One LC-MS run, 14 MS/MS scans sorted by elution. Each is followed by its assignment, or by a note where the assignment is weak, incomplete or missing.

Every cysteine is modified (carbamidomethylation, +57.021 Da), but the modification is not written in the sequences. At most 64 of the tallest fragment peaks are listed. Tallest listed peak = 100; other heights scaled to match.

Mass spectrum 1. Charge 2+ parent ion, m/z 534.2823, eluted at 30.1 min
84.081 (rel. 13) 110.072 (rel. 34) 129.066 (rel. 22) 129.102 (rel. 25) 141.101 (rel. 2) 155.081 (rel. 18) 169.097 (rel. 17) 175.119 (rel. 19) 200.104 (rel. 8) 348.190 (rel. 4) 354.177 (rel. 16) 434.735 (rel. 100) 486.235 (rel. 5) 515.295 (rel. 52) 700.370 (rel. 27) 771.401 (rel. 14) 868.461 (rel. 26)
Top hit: GAAPAGQPAATR
Match probability: 99%
Marked peaks: y1 at 175.119; y5 at 515.295; y7 at 700.370; y8 at 771.401; y9 at 868.461; y9++ at 434.735; b2 at 129.066; b3 at 200.104; int AP-CO at 141.101; int AP at 169.097; int PAGQ at 354.177

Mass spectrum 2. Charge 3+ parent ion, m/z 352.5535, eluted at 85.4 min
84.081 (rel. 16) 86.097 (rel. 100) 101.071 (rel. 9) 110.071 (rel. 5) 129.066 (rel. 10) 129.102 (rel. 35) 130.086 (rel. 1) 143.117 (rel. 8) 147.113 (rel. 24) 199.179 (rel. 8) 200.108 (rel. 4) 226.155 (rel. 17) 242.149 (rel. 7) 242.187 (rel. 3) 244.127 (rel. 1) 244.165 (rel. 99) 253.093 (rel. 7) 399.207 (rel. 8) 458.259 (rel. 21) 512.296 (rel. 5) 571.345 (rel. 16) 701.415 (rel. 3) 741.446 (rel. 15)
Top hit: AGLITLKDPK
Match probability: 99%
Marked peaks: y1 at 147.113; y2 at 244.165; y6 at 701.415; b2 at 129.066; b3 at 242.149; y1-H2O at 129.102; y1-NH3 at 130.086; y2-H2O at 226.155; a2 at 101.071; int LK at 242.187; int KD at 244.127; int TLKD at 458.259; immonium K-NH3 at 84.081; immonium L/I at 86.097

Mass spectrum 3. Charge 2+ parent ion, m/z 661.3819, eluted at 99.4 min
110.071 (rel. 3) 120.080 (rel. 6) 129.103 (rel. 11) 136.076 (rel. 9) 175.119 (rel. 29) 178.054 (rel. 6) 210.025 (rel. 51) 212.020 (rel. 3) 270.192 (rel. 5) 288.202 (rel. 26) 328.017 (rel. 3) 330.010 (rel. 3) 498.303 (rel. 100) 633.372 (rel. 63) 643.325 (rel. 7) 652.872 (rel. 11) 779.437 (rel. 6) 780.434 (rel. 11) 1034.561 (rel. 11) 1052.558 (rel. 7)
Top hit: RIPPEQALELR
Match probability: 90%
Marked peaks: y1 at 175.119; y2 at 288.202; b2 at 270.192; b9 at 1034.561; precursor-NH3++ at 652.872

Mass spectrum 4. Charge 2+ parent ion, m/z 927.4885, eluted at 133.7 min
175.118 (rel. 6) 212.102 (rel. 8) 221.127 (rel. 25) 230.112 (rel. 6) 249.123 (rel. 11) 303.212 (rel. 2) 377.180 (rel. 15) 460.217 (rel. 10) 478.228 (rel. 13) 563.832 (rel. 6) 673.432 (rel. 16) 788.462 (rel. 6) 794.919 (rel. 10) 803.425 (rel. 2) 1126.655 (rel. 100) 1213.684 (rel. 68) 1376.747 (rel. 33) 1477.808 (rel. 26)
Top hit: TFQTYSPQIDSLAVKR
Match probability: 99%
Marked peaks: y1 at 175.118; y2 at 303.212; y6 at 673.432; y7 at 788.462; y10 at 1126.655; y10++ at 563.832; y11 at 1213.684; y12 at 1376.747; y13 at 1477.808; y14++ at 803.425; b2 at 249.123; b3 at 377.180; b4 at 478.228; y14-NH3++ at 794.919; b4-H2O at 460.217; a2 at 221.127; int QT-H2O at 212.102; int QT at 230.112

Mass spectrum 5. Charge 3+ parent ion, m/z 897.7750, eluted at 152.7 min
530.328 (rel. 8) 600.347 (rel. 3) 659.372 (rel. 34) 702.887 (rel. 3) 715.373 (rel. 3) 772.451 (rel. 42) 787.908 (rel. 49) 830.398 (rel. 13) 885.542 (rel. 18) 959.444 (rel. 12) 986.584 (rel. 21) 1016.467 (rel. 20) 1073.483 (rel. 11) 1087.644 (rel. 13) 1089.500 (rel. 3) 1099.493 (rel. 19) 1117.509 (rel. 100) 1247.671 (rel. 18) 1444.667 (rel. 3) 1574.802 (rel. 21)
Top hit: RGSLSVDDEGTPTECTTLIENGVLK
Match probability: 99%
Marked peaks: y5 at 530.328; y6 at 659.372; y7 at 772.451; y8 at 885.542; y9 at 986.584; y10 at 1087.644; y11 at 1247.671; y14 at 1574.802; y14++ at 787.908; b6 at 600.347; b7 at 715.373; b8 at 830.398; b9 at 959.444; b10 at 1016.467; b11 at 1117.509; b14 at 1444.667; b11-H2O at 1099.493

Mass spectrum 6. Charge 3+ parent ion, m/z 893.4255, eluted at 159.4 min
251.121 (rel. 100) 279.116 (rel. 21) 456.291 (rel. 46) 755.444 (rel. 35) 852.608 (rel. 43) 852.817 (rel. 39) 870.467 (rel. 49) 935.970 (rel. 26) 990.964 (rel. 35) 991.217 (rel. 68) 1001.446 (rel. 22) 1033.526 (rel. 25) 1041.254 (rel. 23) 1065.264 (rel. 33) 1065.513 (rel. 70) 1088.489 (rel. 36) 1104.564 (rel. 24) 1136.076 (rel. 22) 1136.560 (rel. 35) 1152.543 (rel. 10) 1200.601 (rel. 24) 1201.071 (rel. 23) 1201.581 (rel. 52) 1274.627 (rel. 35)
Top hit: MFESAEIGHSIDKEAYDAEVPALR
Match probability: 90%
Marked peaks: y4 at 456.291; y7 at 755.444; y8 at 870.467; y9 at 1033.526; y10 at 1104.564; y17++ at 935.970; y21++ at 1136.076; y22++ at 1200.601; b2 at 279.116; a2 at 251.121

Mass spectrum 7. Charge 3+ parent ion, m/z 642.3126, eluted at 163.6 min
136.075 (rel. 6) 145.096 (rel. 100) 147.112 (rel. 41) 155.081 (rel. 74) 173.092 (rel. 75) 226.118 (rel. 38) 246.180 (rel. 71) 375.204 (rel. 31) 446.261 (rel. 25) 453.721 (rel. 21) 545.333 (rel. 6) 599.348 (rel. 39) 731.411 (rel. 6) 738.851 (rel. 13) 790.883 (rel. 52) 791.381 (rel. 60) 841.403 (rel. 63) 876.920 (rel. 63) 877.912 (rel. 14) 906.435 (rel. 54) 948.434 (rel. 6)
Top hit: ATATSQEDFDKWVAEVK
Match probability: 99%
Marked peaks: y1 at 147.112; y2 at 246.180; y4 at 446.261; y5 at 545.333; y6 at 731.411; y13++ at 790.883; y14++ at 841.403; y15++ at 876.920; b2 at 173.092; y12-NH3++ at 738.851; b2-H2O at 155.081; b3-H2O at 226.118; a2 at 145.096; y13++ 13C at 791.381

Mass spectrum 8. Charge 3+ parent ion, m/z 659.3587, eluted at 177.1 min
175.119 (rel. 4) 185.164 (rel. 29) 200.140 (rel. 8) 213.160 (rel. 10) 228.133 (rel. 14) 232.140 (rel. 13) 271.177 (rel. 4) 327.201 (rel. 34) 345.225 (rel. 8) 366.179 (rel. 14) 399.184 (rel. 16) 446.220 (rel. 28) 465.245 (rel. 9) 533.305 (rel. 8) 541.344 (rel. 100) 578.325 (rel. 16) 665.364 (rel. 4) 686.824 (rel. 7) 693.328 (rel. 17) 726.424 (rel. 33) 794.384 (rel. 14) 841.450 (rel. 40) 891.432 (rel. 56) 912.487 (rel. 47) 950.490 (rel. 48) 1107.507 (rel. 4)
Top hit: EHVVLSLGDIADGQPVLGR as its M+1 isotope
Match probability: 90%
Marked peaks: y1 at 175.119; y2 at 232.140; y3 at 345.225; y5 at 541.344; y5++ at 271.177; y7 at 726.424; y8 at 841.450; y9 at 912.487; b3 at 366.179; b4 at 465.245; b5 at 578.325; b6 at 665.364; b9 at 950.490; int VL-CO at 185.164; int VL at 213.160

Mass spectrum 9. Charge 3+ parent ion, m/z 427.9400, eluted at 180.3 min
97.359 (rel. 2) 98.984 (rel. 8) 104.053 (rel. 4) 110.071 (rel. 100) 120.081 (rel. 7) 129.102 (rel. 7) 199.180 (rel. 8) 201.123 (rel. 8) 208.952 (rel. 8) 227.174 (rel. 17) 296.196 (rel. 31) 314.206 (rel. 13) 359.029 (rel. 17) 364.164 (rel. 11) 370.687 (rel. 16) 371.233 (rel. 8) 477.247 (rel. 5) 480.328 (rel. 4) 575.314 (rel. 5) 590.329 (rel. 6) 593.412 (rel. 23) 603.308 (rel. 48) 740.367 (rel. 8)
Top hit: LRPLLVLLCGK
Match probability: 90%
Marked peaks: y3 at 364.164; y4 at 477.247; y5 at 590.329; b4 at 480.328; b5 at 593.412; y1-H2O at 129.102

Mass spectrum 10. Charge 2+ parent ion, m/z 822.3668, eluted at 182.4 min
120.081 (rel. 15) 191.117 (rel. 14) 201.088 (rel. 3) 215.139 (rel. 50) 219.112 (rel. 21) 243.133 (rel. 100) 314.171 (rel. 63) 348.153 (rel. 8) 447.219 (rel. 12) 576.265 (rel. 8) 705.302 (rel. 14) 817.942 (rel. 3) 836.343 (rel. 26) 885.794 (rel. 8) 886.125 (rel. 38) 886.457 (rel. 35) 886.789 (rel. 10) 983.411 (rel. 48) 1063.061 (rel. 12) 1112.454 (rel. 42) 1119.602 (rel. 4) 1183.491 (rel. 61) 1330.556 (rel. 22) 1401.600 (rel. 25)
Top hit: LEAFAEFMEENGEK
Match probability: 99%
Marked peaks: y4 at 447.219; y5 at 576.265; y6 at 705.302; y7 at 836.343; y8 at 983.411; y9 at 1112.454; y10 at 1183.491; y11 at 1330.556; y12 at 1401.600; b2 at 243.133; b3 at 314.171; a2 at 215.139; int AF-CO at 191.117; int EA at 201.088; int AF at 219.112; int EAF at 348.153; immonium F at 120.081

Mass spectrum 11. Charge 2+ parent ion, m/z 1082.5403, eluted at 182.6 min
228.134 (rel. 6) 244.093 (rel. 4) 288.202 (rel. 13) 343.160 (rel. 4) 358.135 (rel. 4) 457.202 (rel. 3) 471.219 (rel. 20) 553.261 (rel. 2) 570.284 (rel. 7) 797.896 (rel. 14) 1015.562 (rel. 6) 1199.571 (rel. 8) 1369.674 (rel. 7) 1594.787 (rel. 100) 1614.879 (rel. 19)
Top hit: LNNEVPQGLSSCIFTTDIR
Match probability: 45%
Runners-up: LNNEVPQGLSSCIFTTDLR [45%]
Marked peaks (best match): y2 at 288.202; y10 at 1199.571; y12 at 1369.674; y14 at 1594.787; y14++ at 797.896; b2 at 228.134; b4 at 471.219; b5 at 570.284; b5-NH3 at 553.261; int NE at 244.093; int NEV at 343.160; int NNE at 358.135; int NNEV at 457.202

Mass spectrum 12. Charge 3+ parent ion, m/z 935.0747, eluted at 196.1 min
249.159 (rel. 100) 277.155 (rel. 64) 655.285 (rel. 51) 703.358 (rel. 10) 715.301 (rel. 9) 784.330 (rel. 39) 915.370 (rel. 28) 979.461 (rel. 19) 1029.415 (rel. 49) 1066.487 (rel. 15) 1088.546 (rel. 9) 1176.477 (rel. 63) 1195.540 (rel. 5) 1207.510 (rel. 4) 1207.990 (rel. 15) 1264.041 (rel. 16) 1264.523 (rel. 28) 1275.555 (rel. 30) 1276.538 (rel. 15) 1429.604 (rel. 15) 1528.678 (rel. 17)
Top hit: YLIGDDEHGWGEGVVFNMEGGCYAK
Match probability: 90%
Marked peaks: y6 at 655.285; y7 at 784.330; y8 at 915.370; y9 at 1029.415; y10 at 1176.477; y11 at 1275.555; y22++ at 1207.510; y23++ at 1264.041; b2 at 277.155; b13 at 1429.604; b13++ at 715.301; b14 at 1528.678; a2 at 249.159

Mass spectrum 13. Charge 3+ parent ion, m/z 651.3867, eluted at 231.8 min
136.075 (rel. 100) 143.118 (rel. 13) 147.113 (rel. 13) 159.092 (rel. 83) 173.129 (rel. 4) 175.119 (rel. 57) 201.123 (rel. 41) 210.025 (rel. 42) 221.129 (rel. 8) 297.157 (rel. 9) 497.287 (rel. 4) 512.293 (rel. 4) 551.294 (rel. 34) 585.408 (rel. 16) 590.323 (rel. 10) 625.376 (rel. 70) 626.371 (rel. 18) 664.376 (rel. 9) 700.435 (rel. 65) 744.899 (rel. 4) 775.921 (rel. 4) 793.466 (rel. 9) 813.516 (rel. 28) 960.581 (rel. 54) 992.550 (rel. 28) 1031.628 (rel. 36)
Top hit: ARGVQLPAQAFLDVVVLR
Match probability: 99%
Marked peaks: y1 at 175.119; y5 at 585.408; y6 at 700.435; y7 at 813.516; y8 at 960.581; y9 at 1031.628; b5 at 512.293; b6 at 625.376; b8 at 793.466; int PAQ at 297.157

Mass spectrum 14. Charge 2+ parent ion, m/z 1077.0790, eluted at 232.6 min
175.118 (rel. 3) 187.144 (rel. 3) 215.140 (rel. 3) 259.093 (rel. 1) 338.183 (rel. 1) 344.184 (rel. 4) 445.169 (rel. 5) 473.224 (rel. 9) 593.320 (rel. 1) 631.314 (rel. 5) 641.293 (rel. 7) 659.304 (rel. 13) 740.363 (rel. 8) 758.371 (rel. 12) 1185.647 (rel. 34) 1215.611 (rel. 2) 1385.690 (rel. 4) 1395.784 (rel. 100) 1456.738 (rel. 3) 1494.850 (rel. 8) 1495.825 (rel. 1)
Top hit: TLEEWVPIPGSVDAIAQLSK
Match probability: 90%
Marked peaks: y12 at 1185.647; y14 at 1395.784; y15 at 1494.850; b2 at 215.140; b3 at 344.184; b4 at 473.224; b5 at 659.304; b6 at 758.371; b5-H2O at 641.293; b6-H2O at 740.363; a2 at 187.144; int EE at 259.093; int EEW at 445.169

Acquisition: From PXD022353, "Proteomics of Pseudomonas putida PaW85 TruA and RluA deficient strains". Organism(s): Pseudomonas putida KT2440. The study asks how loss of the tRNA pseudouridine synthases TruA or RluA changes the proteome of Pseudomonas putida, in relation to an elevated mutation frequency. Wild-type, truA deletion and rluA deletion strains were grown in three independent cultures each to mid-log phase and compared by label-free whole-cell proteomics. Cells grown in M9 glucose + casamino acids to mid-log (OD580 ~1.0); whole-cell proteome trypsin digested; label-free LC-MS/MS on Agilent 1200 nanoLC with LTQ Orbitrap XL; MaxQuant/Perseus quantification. The proteins were cleaved with trypsin. What were the spectra measured on? LTQ Orbitrap XL.